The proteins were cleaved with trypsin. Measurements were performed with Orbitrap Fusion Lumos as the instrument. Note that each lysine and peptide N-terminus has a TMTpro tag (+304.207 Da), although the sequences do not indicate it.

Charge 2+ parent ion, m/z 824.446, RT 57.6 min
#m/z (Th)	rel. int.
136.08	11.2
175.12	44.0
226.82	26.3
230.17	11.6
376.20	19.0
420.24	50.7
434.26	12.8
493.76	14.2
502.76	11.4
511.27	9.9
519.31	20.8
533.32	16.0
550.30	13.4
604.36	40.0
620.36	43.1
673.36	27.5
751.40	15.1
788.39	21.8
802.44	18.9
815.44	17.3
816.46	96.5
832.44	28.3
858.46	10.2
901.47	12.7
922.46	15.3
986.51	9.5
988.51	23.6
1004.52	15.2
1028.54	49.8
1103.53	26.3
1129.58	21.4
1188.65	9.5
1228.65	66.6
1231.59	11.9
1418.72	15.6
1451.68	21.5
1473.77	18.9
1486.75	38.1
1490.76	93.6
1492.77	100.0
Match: DVTPDATLAVADR (prob. 99%)
Modified residues: only the fixed ones; Molecular formula: C64[13C]7H119N17[15N]2O25; Matched intensity: 44%; Backbone bonds with an ion: 7 of 12; Observed mass: 1646.877 Da
Ion assignments: 175.12 y_1, 420.24 b_1, 519.31 b_2, 620.36 b_3, 815.44 precursor-H2O^2, 816.46 y_8, 832.44 b_5, 986.51 b_7-H2O, 1004.52 b_7, 1028.54 y_10, 1129.58 y_11, 1188.65 b_9, 1228.65 y_12, 1473.77 b_12
Probable co-eluting peptide: EVAM[+15.9949]GNVGYQDSLDANEAIR, charge 3, m/z 824.74; its peaks: 533.32 b_2, 604.36 b_3, 673.36 y_6, 751.40 b_4, 788.39 y_7, 901.47 y_8, 922.46 b_6, 988.51 y_9, 1103.53 y_10, 1231.59 y_11, 1451.68 y_13